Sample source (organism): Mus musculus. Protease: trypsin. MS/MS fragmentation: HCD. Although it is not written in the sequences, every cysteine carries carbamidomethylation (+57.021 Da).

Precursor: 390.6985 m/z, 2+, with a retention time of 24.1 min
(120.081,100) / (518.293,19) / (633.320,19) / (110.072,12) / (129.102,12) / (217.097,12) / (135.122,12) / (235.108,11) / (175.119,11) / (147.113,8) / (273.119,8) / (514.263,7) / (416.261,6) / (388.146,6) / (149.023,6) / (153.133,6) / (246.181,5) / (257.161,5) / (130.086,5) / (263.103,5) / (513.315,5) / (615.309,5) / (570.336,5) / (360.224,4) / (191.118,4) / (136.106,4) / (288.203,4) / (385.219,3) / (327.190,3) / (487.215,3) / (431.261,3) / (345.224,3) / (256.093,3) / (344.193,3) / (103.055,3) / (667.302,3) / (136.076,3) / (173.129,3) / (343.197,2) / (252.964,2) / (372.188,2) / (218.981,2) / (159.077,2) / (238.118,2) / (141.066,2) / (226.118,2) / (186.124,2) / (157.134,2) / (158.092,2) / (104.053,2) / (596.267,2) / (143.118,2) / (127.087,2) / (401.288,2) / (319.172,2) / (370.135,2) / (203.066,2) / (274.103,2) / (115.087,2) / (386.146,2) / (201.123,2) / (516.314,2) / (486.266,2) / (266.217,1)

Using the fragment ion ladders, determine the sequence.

The 2+ precursor ion, m/z 390.6985, has neutral mass 779.382 Da.

Stepping through the y ions from the C-terminus, beginning from water plus a proton (19.018):
y1 147.113: +128.095 = K
y2 246.181: +99.068 = V
y3 360.224: +114.043 = N
y4 431.261: +71.037 = A
y5 518.293: +87.032 = S
y6 633.320: +115.027 = D
Spacing between the final y ion and MH+: 147.07 = F

The match is the peptide FDSANVK. Its calculated mass is 779.381 Da.

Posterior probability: 0.98
Ions assigned:
m/z 120.081: immonium F
m/z 518.293: y5
m/z 633.320: y6
m/z 129.102: y1-H2O
m/z 235.108: a2
m/z 147.113: y1
m/z 273.119: SAN internal
m/z 388.146: DSAN internal
m/z 246.181: y2
m/z 130.086: y1-NH3
m/z 263.103: b2
m/z 615.309: y6-H2O
m/z 360.224: y3
m/z 431.261: y4
m/z 256.093: DSA-H2O internal
m/z 343.197: y3-NH3
m/z 372.188: SANV internal
m/z 159.077: SA internal
m/z 141.066: SA-H2O internal
m/z 203.066: DS internal
m/z 274.103: DSA internal